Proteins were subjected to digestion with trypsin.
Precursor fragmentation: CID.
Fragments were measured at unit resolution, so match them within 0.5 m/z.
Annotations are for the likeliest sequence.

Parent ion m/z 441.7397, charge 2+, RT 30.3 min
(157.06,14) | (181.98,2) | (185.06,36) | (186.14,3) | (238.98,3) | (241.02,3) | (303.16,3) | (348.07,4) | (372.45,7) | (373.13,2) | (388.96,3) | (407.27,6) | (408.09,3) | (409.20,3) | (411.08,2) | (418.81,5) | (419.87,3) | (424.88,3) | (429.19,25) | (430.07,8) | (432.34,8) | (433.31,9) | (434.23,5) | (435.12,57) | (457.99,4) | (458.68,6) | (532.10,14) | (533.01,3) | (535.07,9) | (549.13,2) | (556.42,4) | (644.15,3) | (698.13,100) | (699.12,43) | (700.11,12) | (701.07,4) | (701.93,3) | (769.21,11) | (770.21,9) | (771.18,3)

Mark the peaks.
157.06 [a2]; 181.98 [y1]; 185.06 [b2]; 238.98 [y2]; 348.07 [b3]; 457.99 [b4-H2O]; 535.07 [y5]; 644.15 [b6]; 698.13 [y6]; 699.12 [y6 iso1]; 769.21 [y7]

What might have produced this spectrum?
{"IAYKPAGY": "firm"}

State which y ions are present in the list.
y1, y2, y5, y6 and y7.

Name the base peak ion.
m/z 698.13 is identified as y6, representing the last 6 residues (YKPAGY), charge 1+.